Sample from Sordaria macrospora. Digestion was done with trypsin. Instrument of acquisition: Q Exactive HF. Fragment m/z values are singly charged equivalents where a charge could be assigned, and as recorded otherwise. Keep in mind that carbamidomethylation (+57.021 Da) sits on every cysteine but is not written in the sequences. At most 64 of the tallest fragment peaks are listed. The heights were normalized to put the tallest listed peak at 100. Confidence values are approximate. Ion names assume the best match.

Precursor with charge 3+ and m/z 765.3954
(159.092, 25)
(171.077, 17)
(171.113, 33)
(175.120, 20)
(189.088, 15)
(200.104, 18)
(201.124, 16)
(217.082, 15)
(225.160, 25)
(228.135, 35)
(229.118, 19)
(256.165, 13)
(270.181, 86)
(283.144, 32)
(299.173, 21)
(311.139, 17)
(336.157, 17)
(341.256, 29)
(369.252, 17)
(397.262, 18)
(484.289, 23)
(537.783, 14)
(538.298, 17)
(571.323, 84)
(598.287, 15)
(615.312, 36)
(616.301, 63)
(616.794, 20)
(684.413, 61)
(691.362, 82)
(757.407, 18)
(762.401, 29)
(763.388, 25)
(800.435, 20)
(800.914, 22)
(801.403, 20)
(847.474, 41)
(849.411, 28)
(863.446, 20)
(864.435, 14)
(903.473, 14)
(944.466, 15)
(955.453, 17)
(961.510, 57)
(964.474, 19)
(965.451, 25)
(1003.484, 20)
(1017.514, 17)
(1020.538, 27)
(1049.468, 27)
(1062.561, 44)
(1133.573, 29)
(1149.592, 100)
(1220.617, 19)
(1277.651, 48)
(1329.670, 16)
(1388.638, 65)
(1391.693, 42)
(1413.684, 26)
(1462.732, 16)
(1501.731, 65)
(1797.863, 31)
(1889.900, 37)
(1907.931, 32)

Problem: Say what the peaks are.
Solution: 397.262 y3, 484.289 y4, 571.323 y5, 684.413 y6, 847.474 y7, 961.510 y8, 1062.561 y9, 1149.592 y10, 1220.617 y11, 1277.651 y12, 1391.693 y13, 1462.732 y14, 1797.863 y17, 171.113 b2, 270.181 b3, 369.252 b4, 1907.931 y18-H2O, 341.256 a4, 256.165 internal GVV, 336.157 internal TAY

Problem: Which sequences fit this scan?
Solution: IGVVQTAYANGASTNYISSHLK (confident, 99%)

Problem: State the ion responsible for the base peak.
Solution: The ion y10 gives the peak at m/z 1149.592; it corresponds to the last 10 residues (STNYISSHLK), charge 1+.

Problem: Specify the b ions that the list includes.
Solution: b2, b3 and b4.

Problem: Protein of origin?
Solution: Phosphoacetylglucosamine mutase (SMACR_05188, A0A8S8ZSI7), residues 335 to 356.